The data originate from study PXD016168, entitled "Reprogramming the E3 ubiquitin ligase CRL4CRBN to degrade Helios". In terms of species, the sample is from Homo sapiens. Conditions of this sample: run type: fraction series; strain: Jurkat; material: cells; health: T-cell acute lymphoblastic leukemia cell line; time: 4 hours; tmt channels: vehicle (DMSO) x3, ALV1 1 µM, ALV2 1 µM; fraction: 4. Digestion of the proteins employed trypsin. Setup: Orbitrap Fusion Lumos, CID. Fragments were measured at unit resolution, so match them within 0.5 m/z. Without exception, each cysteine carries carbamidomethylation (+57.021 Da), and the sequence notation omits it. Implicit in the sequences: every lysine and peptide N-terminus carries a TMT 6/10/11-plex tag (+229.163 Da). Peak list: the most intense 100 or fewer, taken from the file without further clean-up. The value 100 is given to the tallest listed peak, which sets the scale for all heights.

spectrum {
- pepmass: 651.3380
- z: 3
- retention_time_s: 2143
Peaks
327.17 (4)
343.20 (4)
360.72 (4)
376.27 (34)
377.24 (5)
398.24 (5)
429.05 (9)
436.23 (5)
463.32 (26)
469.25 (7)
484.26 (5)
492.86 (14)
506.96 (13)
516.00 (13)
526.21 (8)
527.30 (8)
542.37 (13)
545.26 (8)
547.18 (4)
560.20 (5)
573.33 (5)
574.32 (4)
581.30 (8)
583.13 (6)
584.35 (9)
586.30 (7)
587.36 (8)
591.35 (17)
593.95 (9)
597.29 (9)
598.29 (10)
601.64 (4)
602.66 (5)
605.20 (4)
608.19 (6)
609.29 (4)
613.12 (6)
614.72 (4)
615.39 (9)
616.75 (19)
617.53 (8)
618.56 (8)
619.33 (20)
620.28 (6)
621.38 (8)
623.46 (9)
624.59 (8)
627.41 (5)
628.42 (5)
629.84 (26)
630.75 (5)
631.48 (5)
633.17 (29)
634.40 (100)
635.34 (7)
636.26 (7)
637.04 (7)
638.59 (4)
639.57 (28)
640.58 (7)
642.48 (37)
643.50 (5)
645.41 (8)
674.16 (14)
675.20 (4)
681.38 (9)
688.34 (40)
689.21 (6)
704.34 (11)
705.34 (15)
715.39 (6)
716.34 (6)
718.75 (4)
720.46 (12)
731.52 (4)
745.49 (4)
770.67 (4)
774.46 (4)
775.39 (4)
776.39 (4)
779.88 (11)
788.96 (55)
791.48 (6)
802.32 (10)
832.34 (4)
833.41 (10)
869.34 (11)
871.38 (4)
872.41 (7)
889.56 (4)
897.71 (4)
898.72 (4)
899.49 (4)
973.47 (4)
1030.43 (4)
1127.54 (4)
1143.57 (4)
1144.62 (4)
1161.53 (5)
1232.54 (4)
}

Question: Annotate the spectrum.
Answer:
mz,ion
376.27,y(1)+
463.32,y(2)+
591.35,y(3)+
720.46,y(4)+
791.48,y(5)+
584.35,y(9)++
633.17,y(10)++
688.34,b(4)+
872.41,b(6)+
973.47,b(7)+
1030.43,b(8)+
516.00,b(8)++
1161.53,b(9)+
581.30,b(9)++
1232.54,b(10)+
616.75,b(10)++
681.38,b(11)++
788.96,b(13)++
573.33,y(3)-H2O+
774.46,y(5)-NH3+
469.25,b(2)-NH3+
506.96,b(8)-H2O++
1143.57,b(9)-H2O+
779.88,b(13)-H2O++
377.24,y(1)+ 13C
689.21,b(4)+ 13C

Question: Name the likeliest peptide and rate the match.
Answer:
#1 QQAMPSTGMAEQSK	99%

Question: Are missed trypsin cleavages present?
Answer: No, none.

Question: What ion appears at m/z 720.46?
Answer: Ion: y(4)+. m/z: 720.46. Corresponds to the last 4 residues (EQSK), charge 1+.

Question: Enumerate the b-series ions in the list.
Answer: b4, b6, b7, b8, b9, b10, b11 and b13.

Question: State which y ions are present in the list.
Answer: y1, y2, y3, y4, y5, y9 and y10.